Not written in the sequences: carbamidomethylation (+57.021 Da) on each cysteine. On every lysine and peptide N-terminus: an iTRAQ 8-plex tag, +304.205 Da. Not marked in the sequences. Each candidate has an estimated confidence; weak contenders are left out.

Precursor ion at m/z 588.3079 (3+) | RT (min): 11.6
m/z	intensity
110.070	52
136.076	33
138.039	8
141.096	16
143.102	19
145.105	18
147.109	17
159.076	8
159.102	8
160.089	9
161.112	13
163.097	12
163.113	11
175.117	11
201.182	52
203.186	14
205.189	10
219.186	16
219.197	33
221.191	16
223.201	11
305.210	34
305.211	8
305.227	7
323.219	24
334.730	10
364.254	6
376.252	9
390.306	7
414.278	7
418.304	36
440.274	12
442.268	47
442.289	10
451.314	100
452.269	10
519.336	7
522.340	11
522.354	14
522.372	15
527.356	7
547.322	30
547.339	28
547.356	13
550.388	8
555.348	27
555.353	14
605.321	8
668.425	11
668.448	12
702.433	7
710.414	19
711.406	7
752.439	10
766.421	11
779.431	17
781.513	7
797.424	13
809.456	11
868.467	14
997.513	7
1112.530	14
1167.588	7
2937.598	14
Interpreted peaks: 451.314 y1 +K, 522.354 y2 +A, 766.421 y4 +DE, 418.304 b1 +L, 547.339 b2 +E, 710.414 b3 +Y, 797.424 b4 +S, 868.467 b5 +A, 997.513 b6 +E, 1112.530 b7 +D, 779.431 b4-18, 390.306 a1, 519.336 a2, 136.076 Y immonium, 305.211 tag ion
Hits:
1. LEYSAEDEAK 99%
Chemical formula: C63[13C]14H123N17[15N]2O27
Precursor error: -12.9 ppm
Share of listed intensity explained: 30%
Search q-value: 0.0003
Measured neutral mass: 1761.902 Da
Order not shown by the fragments: none

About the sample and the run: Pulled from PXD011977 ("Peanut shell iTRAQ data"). Sample organism: Arachis hypogaea. Sample conditions: run type: fraction series; material: shell; extract: high-pH reversed-phase peptide fraction; itraq channels: mixed treatment conditions. For digestion, trypsin was used. The mass spectrometer used for acquisition was TripleTOF 5600.